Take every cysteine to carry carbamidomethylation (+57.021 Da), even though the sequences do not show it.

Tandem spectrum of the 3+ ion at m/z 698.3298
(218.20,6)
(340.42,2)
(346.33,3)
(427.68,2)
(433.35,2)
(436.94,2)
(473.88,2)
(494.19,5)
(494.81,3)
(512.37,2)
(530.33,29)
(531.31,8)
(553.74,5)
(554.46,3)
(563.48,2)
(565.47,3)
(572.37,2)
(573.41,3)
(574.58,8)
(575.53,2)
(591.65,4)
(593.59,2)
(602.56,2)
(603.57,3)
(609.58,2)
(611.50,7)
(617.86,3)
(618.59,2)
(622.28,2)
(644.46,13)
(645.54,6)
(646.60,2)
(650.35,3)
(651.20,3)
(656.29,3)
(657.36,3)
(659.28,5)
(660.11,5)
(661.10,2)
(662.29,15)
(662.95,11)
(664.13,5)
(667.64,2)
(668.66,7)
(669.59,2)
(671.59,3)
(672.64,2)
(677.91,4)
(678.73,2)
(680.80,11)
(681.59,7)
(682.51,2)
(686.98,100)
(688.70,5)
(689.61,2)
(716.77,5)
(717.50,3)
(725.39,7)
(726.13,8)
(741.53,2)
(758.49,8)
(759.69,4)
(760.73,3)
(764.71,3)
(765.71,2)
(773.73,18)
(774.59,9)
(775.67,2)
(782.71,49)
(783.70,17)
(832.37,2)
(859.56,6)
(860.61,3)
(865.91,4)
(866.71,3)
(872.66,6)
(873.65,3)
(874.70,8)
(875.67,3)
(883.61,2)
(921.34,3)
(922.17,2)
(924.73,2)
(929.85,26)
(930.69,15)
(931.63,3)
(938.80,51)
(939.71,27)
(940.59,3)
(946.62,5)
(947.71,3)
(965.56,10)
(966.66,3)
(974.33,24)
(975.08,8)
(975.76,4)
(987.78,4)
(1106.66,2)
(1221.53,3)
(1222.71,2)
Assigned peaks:
218.20: y2
346.33: y3
530.33: y5
644.46: y6
758.49: y7
859.56: y8
946.62: y9
1221.53: y11
611.50: y11^2+
573.41: b4
872.66: b7
782.71: b13^2+
874.70: b15^2+
938.80: b16^2+
974.33: b17^2+
773.73: b13-H2O^2+ or b6
531.31: y5 13C
645.54: y6 13C
759.69: y7 13C
860.61: y8 13C
873.65: b7 13C
947.71: y9 13C
1222.71: y11 13C
Assignment: CRE(me)ILSVDCSTNNPSQAK (confidence 0.50); CR(me)EILSVDCSTNNPSQAK (confidence 0.40)
Protein's organism: Homo sapiens; Neutral mass: 2091.968 Da

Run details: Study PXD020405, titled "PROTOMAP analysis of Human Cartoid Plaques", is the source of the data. Sample source (organism): Homo sapiens. The sample: material: carotid atherosclerotic plaque tissue; clinical group: carotid atherosclerosis; method: SDS-PAGE in-gel tryptic digest, label-free LC-MS/MS; fraction: gel band 14. Digestion was done with trypsin. Fragmentation = CID. Expect fragment mass errors of up to 0.5 m/z.